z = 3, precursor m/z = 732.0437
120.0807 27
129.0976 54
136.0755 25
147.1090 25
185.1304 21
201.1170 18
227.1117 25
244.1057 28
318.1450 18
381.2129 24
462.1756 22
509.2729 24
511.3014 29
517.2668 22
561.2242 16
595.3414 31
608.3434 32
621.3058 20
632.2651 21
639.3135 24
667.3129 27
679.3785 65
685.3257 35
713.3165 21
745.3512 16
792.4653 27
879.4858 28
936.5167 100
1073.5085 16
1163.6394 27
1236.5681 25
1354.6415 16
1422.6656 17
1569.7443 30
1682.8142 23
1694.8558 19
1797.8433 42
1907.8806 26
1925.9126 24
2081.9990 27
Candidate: AGDW[Dioxidation]VAISGAAGGLGSLAVQYAK
Posterior probability: 85%
Chemical formula: C97H152N26O32
Monoisotopic mass: 2193.1066 Da
Matched intensity: 36%
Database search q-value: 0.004
Assigned peaks: y9 = 936.52 | y6 = 679.38 | y5 = 608.34 | y8 = 879.49 | y7 = 792.47 | y12 = 1163.64 | Imm-Y = 136.08 | y4 = 509.27 | y3 = 381.21 | b6 = 632.27 | b5 = 561.22 | b7 = 745.35

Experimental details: Peptides were generated by digestion with trypsin.